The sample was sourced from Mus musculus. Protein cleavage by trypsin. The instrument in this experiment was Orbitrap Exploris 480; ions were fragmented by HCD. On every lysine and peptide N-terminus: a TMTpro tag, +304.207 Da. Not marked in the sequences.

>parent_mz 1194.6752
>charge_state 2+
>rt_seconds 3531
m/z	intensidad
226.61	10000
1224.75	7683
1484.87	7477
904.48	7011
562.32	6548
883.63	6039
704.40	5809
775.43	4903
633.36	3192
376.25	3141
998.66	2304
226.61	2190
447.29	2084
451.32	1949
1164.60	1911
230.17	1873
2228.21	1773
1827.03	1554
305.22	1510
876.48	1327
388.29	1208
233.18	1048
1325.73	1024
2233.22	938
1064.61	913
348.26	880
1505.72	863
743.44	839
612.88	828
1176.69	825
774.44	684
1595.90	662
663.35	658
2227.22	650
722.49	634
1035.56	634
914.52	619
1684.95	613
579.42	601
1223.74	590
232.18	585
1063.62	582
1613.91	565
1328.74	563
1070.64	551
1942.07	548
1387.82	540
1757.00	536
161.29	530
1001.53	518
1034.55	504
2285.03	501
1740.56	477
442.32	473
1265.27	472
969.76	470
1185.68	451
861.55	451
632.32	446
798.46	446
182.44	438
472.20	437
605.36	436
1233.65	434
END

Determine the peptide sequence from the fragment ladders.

The precursor has m/z 1194.6752 and charge 2+, which gives a neutral mass of 2387.336 Da.

y series, reading in from the C-terminus, initial value water plus a proton (19.018):
y1 451.32: +432.30 = K(+304.21)
y2 883.63: +432.31 = K(+304.21)
y3 998.66: +115.03 = D
y5 1224.75: +226.09 = a gap that could be E + P
y6 1387.82: +163.07 = Y
y7 1484.87: +97.05 = P
y8 1613.91: +129.04 = E
y9 1684.95: +71.04 = A
y11 1827.03: +142.08 = tentatively A + A
y12 1942.07: +115.04 = D
From the last y ion to the whole peptide (MH+): 446.27 = tentatively A + A, after taking off the terminal +304.21

b fragments, read from the N-terminus, starting with one proton (1.007):
b1 376.25: +375.24 = A with the terminal +304.21
b2 447.29: +71.04 = A
b3 562.32: +115.03 = D
b4 633.36: +71.04 = A
b5 704.40: +71.04 = A
b6 775.43: +71.03 = A
b7 904.48: +129.05 = E
b8 1001.53: +97.05 = P
b9 1164.60: +163.07 = Y
b(n) 1505.72: +341.12 = unidentified residues
Beyond the last b ion, up to the whole peptide (MH+, less water): 864.61 = tentatively K(+304.21) + K(+304.21)

Together the steps give AADAAAEPY<gap 226.09>DKK, with each open stretch written as its mass.

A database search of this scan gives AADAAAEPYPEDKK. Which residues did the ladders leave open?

226.09: PE, 226.095 by calculation
The whole peptide comes to 2387.315 Da, against 2387.336 measured.

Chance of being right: 99%
What each peak is: intact tag = 305.22, a1 = 348.26, b1 = 376.25, b2 = 447.29, y1 = 451.32, b3 = 562.32, a4 = 605.36, b4 = 633.36, b5 = 704.40, PEDK internal = 774.44, b6 = 775.43, y8-H2O++ = 798.46, a7 = 876.48, y2 = 883.63, b7 = 904.48, y3 = 998.66, b8 = 1001.53, PYPEDK internal = 1034.55, PYPEDK internal 13C = 1035.56, b9 = 1164.60, y5 = 1224.75, y6 = 1387.82, y7 = 1484.87, b12 = 1505.72, y8-H2O = 1595.90, y8 = 1613.91, y9 = 1684.95, y11 = 1827.03, y12 = 1942.07